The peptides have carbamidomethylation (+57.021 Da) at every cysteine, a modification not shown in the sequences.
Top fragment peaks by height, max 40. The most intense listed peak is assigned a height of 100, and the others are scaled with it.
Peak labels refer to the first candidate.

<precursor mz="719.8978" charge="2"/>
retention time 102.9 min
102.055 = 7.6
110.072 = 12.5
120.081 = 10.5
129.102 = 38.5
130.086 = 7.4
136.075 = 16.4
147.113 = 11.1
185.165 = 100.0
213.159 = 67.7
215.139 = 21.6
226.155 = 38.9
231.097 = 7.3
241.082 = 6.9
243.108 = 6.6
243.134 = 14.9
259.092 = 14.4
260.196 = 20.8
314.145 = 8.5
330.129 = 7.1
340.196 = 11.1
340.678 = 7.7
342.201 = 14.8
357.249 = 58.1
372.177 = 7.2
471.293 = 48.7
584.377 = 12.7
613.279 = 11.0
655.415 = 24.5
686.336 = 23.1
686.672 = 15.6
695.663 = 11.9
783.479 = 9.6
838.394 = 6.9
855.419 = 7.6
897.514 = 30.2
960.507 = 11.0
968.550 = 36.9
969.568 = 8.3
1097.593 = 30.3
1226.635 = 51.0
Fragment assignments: {"260.196": "y2 +KL", "357.249": "y3 +P", "471.293": "y4 +N", "584.377": "y5 +I", "655.415": "y6 +A", "783.479": "y7 +Q", "897.514": "y8 +N", "968.550": "y9 +A", "1097.593": "y10 +E", "1226.635": "y11 +E", "213.159": "b2 +VL", "342.201": "b3 +E", "855.419": "b8", "838.394": "b8-17", "185.165": "a2", "215.139": "int(LE-28)", "226.155": "int(PK)", "231.097": "int(EE-28)", "241.082": "int(EE-18)", "243.108": "int(NQ)", "243.134": "int(LE)", "259.092": "int(EE)", "314.145": "int(ANQ)", "330.129": "int(EEA)", "340.196": "int(NPK)", "372.177": "int(LEE)", "102.055": "imm. E"}
Peptide: VLEEANQAINPKL (99%)
Modifications: none; Formula: C63H107N17O21; Precursor mass error: -1.2 ppm; Matched intensity: 78%; Bonds covered: 10 of 12; Protein's organism: Homo sapiens; Observed mass: 1437.781 Da; Stretches of unproven order: V1-L2, K12-L13

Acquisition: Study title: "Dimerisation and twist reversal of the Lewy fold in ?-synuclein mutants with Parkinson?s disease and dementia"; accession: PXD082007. Sample origin: Homo sapiens. Recorded for this sample: material: brain; extract: sarkosyl-insoluble fraction; method: label-free LC-MS/MS, Q Exactive Plus. The enzyme used for digestion was trypsin. Fragmentation technique: HCD.